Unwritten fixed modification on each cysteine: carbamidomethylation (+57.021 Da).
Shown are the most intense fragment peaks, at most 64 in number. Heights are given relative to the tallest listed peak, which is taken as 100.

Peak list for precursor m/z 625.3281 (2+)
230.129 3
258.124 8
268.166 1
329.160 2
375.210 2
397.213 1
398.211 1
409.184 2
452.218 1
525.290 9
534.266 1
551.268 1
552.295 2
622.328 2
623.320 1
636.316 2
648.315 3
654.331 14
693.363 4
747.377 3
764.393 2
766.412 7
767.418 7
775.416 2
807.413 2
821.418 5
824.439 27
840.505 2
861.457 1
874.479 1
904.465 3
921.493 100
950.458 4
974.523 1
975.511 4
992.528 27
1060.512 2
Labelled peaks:
- 525.290: y4
- 654.331: y5
- 767.418: y6
- 824.439: y7
- 921.493: y8
- 992.528: y9
- 258.124: b2
- 329.160: b3
- 636.316: y5-H2O
- 375.210: y6-H2O²⁺
- 807.413: y7-NH3
- 904.465: y8-NH3
- 974.523: y9-H2O
- 975.511: y9-NH3
- 230.129: a2
- 268.166: int(PGI)
- 534.266: int(PGIEH)
Proposed sequence: AWAPGIEHNVR
Assignment confidence: near certain
Mods: none
Molecular formula: C56H84N18O15
Calculated monoisotopic mass: 1248.6364 Da
Matched intensity: 81%
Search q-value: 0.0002
Precursor neutral mass: 1248.642 Da
Order not fixed by the main ion series: A1-W2, H8-R11
Likely also present: LGQEGAAAVASM(+15.99)K, charge 2, m/z 624.82; its peaks: y4 452.218, y6 622.328, y7 693.363, y8 764.393, y9 821.418, y10 950.458

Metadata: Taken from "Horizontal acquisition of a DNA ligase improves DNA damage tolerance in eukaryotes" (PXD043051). The sample was taken from Adineta vaga. The sample: material: whole animal soluble protein extract. The peptides come from proteins digested with trypsin. Acquired on timsTOF Pro.